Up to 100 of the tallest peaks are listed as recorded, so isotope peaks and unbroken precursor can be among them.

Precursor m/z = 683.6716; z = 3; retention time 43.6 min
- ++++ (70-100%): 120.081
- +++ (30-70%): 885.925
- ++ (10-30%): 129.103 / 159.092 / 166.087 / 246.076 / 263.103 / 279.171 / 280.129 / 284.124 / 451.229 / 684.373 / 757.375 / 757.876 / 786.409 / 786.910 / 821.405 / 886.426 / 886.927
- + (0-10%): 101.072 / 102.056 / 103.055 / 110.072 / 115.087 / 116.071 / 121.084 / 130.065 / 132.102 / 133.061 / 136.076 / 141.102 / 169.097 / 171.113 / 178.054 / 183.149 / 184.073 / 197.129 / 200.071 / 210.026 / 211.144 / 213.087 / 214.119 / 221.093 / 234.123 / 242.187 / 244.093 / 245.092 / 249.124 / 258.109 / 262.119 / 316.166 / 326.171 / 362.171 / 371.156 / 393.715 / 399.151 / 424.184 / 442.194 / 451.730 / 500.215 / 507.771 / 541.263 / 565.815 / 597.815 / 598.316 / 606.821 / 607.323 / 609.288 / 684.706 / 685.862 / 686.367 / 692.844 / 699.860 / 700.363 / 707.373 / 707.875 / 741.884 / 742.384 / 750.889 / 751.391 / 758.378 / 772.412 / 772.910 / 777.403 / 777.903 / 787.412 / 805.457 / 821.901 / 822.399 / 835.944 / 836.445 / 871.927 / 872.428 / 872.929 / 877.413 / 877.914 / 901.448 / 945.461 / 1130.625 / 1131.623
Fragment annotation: 120.081 Imm-F; 885.925 b14^2; 757.375 b12^2; 886.426 b14^2 M+1; 757.876 b12^2 M+1; 279.171 y2; 821.405 b13^2; 451.229 b7^2; 886.927 b14^2 M+2; 159.092 Imm-W; 821.901 b13^2 M+1; 132.102 y1; 102.056 Imm-E; 326.171 internal DIP; 606.821 b10^2; 121.084 Imm-F M+1; 699.860 b11^2; 758.378 b12^2 M+2; 597.815 b10-H2O^2; 507.771 b8^2; 607.323 b10^2 M+1; 183.149 internal IP-CO; 101.072 Imm-Q; 822.399 b13^2 M+2; 877.413 b14-NH3^2; 244.093 internal DQ; 451.730 b7^2 M+1; 901.448 b7; 700.363 b11^2 M+1; 258.109 internal QE; 598.316 b10-H2O^2 M+1; 393.715 b6^2; 500.215 internal PTWD; 211.144 internal IP; 877.914 b14-NH3^2 M+1
Top hit: KERRTDDIPTWDQEFL (prob. 0.99)
Mods: none
Mass error: -1.6 ppm
Intensity explained: 52%
Bond coverage: 9 of 15
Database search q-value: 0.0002
Measured neutral mass: 2047.993 Da

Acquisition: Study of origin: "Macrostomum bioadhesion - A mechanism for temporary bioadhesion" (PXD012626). Sample organism: Macrostomum lignano. The sample: strain: DV1; material: tail tissue; extract: deglycosylated. Protein cleavage by Lys-N. The measurements used Q Exactive as the mass spectrometer and HCD for fragmentation.